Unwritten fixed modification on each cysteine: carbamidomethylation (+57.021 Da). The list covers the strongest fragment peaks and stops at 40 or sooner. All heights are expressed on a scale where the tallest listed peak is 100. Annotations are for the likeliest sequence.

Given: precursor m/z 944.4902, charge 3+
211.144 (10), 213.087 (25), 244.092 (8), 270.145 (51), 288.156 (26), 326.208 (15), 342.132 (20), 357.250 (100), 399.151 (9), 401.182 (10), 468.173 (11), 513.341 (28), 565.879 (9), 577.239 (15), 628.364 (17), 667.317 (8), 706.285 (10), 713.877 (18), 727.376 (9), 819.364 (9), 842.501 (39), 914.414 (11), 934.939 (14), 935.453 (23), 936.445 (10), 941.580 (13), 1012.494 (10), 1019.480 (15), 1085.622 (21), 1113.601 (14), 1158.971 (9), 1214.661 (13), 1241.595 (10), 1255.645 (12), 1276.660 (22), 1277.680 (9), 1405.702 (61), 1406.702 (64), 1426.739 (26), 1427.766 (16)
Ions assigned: 357.250 y3 +PIK; 513.341 y5 +GV; 628.364 y6 +D; 842.501 y8 +TL; 1085.622 y11 +GSV; 1214.661 y12 +E; 1426.739 y14 +PD; 713.877 y14^2; 288.156 b3 +SSI; 1113.601 b10; 1276.660 b11 +Y; 1405.702 b12 +E; 270.145 b3-H2O; 211.144 internal-PI; 213.087 internal-PD; 342.132 internal-EPD; 399.151 internal-PDEG; 577.239 internal-EHFY; 1406.702 b12 isotope
Peptide call: SSIVSLIEHFYEPDEGSVTLDGVPIK
Match confidence: 0.90
Not ruled out: none
Modifications: none
Elemental formula: C128H199N29O43
Share of listed intensity explained: 71%
Backbone bonds with an ion: 10 of 25
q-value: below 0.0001
Precursor neutral mass: 2830.449 Da
Order not shown by the fragments: S1-I3, V4-F10, P13-D14, G16-V18, T19-L20, G22-V23, P24-K26

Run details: The protease here was trypsin. The fragments were produced by HCD.